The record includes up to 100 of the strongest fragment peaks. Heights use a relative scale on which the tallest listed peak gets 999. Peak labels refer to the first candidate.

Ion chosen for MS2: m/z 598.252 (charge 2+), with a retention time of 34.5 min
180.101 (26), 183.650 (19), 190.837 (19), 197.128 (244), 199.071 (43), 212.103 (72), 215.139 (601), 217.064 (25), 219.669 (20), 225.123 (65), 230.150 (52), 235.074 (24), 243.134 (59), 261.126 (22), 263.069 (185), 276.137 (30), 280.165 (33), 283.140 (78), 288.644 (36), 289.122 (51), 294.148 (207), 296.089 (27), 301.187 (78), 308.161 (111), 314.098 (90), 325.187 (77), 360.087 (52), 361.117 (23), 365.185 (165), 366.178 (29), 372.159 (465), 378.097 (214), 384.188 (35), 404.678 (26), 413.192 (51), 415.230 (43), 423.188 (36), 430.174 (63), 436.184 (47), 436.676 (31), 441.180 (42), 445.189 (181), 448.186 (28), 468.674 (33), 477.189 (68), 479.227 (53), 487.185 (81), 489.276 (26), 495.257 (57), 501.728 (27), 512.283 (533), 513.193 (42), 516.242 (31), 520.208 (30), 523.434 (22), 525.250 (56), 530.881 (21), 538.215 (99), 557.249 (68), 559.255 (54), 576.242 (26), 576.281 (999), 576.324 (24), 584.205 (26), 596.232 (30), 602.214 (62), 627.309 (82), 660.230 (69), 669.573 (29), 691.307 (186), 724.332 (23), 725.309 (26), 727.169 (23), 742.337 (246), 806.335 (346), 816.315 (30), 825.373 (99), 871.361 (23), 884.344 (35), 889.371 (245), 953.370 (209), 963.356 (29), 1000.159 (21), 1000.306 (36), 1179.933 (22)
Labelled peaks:
212.103  PN internal
215.139  a2
225.123  b2-H2O
230.150  y2-CH4SO
235.074  M(ox)D-CO internal
243.134  b2
261.126  IM(ox) internal
263.069  M(ox)D internal
276.137  y2-H2O
283.140  PNA internal
288.644  y5++
294.148  y2
301.187  y3-CH4SO
365.185  y3
372.159  b3-H2O
378.097  M(ox)DD internal
415.230  y4-CH4SO
430.174  PNAM(ox) internal
445.189  y8-CH4SO++
468.674  y8-NH3++
477.189  y8++
479.227  y4
487.185  b4-H2O
512.283  y5-CH4SO
559.255  y5-NH3
576.281  y5
602.214  b5-H2O
627.309  y6-CH4SO
691.307  y6
742.337  y7-CH4SO
806.335  y7
884.344  b8-H2O
889.371  y8-CH4SO
953.370  y8
First choice: EIM(ox)DDPNAM(ox)K
Probability correct: 0.99
Molecular formula: C47H78N12O20S2
Share of listed intensity explained: 73%
Source protein: Transcription antitermination protein NusB (nusB, Q8KBS4)
Protein's organism: Chlorobaculum tepidum
Stretches of unproven order: E1-I2, M9-K10

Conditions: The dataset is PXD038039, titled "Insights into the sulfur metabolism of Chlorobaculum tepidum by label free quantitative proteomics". In terms of species, the sample is from Chlorobaculum tepidum TLS. Sample details: material: whole cell lysate; time: 20 hours post incubation. Protease used: trypsin. MS2 fragmentation method: HCD.